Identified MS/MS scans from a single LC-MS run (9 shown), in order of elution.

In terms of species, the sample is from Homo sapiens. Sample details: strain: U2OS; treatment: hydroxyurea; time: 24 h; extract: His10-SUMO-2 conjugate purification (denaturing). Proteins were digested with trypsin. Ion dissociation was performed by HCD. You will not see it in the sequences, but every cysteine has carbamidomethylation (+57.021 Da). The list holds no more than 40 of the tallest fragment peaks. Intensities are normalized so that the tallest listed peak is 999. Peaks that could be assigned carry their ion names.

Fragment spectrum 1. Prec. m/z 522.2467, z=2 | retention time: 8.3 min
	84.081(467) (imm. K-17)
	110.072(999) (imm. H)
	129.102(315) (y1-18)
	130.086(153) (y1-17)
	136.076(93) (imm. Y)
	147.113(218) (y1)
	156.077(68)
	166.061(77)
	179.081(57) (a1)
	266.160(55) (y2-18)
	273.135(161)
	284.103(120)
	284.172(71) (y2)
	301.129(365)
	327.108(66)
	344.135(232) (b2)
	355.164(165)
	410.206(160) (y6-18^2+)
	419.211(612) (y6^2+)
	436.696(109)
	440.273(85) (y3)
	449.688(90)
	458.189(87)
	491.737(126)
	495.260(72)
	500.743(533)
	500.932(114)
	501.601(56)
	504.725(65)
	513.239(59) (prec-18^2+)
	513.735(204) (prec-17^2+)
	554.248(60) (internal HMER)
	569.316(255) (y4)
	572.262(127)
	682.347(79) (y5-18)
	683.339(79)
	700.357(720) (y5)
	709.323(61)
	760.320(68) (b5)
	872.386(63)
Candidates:
* [Carbamyl]-YHMERHK | very high, 99%
Formula: C44H66N16O12S; Calculated mass: 1042.4767 Da

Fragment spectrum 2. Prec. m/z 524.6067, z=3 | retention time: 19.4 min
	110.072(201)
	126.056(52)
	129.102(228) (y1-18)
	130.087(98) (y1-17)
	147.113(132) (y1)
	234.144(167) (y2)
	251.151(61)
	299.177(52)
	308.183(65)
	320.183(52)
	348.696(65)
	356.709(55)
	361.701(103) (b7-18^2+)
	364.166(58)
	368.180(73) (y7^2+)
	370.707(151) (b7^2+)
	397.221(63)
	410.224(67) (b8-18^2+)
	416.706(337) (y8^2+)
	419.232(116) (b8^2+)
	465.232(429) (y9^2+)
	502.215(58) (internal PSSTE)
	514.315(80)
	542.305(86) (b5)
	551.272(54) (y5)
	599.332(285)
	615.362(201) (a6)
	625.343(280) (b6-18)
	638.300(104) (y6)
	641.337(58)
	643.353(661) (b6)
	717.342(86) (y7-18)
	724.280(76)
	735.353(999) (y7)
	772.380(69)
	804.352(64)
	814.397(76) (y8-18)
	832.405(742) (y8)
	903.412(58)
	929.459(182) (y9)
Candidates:
* GQRSLTPPPSSTESK | very high, 99%
Formula: C65H110N20O25; Calculated mass: 1570.7951 Da

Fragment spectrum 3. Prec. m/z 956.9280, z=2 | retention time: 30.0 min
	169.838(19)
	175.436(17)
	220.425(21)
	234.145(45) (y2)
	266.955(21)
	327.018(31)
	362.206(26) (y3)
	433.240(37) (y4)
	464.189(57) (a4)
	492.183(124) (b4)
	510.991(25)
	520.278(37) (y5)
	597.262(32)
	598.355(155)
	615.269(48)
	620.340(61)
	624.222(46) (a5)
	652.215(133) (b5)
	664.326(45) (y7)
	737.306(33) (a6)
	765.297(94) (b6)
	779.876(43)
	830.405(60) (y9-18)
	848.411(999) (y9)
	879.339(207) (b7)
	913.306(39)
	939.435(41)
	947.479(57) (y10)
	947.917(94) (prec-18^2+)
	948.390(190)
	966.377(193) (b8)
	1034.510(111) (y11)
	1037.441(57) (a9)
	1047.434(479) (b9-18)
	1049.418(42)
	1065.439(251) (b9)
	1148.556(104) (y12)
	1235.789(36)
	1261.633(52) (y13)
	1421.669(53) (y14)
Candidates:
* [Gln->pyro-Glu]-QQDHCLNSVPSGSSAQSK | very high, 99%
Formula: C76H121N25O31S; Calculated mass: 1911.8381 Da

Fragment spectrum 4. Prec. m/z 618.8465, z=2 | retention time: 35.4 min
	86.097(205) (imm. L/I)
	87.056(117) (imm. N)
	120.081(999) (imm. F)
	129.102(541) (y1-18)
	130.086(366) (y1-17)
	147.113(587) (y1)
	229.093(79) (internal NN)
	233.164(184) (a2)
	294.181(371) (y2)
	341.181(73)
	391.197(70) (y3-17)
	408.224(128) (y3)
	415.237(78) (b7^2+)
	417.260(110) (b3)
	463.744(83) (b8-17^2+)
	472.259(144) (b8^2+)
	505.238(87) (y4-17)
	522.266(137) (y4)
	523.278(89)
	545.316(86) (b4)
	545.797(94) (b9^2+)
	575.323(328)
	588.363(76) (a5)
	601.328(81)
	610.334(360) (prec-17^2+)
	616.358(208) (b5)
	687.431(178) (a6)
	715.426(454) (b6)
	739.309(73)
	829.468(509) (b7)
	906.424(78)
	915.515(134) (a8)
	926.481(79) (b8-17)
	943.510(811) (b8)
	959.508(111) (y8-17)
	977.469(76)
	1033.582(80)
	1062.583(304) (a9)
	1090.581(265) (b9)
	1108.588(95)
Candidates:
* FLRQAVNNFK | very high, 99%
Formula: C57H89N17O14; Calculated mass: 1235.6775 Da

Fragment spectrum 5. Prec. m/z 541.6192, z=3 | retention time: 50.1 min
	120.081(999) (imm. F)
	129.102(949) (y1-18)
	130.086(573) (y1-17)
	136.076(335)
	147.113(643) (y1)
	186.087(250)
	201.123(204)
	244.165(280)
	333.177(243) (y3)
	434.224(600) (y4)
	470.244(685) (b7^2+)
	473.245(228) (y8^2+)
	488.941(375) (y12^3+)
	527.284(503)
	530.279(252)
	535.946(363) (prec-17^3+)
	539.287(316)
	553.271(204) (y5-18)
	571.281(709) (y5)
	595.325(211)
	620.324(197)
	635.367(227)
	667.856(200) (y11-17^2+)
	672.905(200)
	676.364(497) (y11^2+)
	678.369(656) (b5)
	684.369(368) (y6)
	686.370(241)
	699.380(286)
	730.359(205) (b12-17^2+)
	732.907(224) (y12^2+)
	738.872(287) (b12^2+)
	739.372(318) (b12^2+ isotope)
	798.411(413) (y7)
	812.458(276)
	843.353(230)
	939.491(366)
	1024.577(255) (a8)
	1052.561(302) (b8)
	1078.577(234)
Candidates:
* [Carbamyl]-DLIRHFNIHTGEK | very high, 99%
Formula: C71H111N23O21; Calculated mass: 1621.8325 Da

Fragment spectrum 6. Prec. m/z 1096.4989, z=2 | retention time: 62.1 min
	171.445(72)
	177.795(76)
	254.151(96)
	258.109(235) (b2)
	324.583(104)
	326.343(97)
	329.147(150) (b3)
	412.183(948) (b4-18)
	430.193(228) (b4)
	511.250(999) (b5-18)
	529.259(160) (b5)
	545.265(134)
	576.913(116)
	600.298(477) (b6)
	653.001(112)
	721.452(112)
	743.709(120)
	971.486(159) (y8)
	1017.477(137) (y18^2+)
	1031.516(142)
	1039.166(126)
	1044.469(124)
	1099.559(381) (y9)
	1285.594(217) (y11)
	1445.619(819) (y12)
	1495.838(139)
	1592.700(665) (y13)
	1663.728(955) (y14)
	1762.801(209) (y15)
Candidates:
* [Carbamyl]-DVATVAFCDAQSTQEIHEK | very high, 99%
Formula: C91H142N26O35S; Calculated mass: 2190.9852 Da

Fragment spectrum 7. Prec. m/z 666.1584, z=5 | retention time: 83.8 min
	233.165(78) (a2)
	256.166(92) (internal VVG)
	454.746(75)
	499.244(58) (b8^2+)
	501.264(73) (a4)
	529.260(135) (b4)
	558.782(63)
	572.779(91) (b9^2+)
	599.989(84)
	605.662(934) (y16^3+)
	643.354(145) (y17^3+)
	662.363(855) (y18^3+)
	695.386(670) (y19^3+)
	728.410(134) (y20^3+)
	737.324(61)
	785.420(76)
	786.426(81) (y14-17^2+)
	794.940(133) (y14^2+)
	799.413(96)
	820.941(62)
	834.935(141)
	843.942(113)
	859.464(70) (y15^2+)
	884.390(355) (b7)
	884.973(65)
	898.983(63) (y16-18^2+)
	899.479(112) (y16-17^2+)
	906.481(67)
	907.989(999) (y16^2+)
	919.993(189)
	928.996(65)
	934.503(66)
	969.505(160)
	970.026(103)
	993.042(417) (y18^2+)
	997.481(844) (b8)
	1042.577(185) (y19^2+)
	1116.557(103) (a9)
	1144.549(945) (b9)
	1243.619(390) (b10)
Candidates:
* FLMHPEELFVVGLPEGISLRRPNCFGIAK | high, 90%
Formula: C153H240N40O39S2; Calculated mass: 3325.7468 Da

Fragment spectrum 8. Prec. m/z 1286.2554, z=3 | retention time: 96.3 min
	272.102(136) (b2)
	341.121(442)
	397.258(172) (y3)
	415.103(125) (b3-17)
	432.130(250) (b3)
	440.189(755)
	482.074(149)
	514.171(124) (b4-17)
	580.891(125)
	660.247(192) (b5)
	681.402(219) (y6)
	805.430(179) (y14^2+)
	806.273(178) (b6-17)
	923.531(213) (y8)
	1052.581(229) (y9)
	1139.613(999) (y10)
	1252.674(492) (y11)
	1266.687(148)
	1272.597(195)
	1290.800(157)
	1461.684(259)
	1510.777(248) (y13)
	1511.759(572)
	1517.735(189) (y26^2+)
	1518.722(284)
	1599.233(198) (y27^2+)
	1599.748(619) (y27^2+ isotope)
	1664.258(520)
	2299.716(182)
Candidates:
* [Carbamyl]-NNCVEYIEDDEEHVDIETVEELSEEINVAHLK | high, 90%
Formula: C162H250N42O65S; Calculated mass: 3855.7269 Da

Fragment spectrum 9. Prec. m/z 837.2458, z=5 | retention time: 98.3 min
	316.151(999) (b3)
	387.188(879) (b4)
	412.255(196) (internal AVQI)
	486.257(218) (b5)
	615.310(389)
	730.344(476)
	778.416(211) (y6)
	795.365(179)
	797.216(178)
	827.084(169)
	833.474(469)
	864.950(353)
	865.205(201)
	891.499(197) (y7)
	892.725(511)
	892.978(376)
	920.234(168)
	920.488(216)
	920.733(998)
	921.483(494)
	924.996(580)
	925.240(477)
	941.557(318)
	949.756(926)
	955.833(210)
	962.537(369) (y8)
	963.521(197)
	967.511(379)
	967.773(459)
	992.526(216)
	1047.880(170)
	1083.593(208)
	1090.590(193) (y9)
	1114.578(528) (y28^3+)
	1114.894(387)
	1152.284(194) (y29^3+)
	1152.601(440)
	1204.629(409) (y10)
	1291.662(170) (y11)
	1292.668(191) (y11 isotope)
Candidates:
* TDVAVQIISNIYHNFPEQRTLIVTHSNQALNQLFEK isolated at M+1 | high, 85%
* none of these | very low, 15%
Formula: C187H294N52O57; Calculated mass: 4180.1705 Da